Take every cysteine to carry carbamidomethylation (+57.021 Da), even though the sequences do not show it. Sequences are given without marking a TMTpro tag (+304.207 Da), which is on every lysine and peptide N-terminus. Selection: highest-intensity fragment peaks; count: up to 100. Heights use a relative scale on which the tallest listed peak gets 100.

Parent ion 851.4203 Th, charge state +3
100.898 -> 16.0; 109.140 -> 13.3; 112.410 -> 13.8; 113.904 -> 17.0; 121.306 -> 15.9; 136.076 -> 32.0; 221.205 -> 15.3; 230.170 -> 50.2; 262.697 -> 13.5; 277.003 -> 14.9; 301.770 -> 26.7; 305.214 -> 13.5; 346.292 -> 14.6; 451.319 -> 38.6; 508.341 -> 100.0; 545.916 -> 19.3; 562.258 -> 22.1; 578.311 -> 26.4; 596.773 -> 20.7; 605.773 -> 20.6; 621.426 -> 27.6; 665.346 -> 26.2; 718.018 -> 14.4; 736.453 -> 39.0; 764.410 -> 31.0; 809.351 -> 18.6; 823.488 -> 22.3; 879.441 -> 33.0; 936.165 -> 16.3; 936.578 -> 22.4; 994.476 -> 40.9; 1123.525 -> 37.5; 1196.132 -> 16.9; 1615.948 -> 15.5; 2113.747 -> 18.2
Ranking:
  SGESVDDESENYLSDLGK [99%]
Modifications: only the fixed ones; Formula: C95[13C]14H172N22[15N]4O43; Theoretical neutral mass: 2551.2423 Da; Mass error: -1.3 ppm; Share of listed intensity explained: 55%; Backbone bonds with an ion: 12 of 17; Neutral mass: 2551.239 Da
Identified fragments: immonium Y (136.076) | tag ion (305.214) | y1 (451.319) | y2 (508.341) | b3 (578.311) | y3 (621.426) | b4 (665.346) | y4 (736.453) | b5 (764.410) | y5 (823.488) | b6 (879.441) | y6 (936.578) | b7 (994.476) | b8 (1123.525)

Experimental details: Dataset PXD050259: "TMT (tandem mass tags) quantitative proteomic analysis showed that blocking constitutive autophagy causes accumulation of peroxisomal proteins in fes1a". Organism of origin: Arabidopsis thaliana. The sample: material: seedlings; medium: MS solid medium. Digestion protease: trypsin. Instrument: Q Exactive HF; fragmentation: HCD.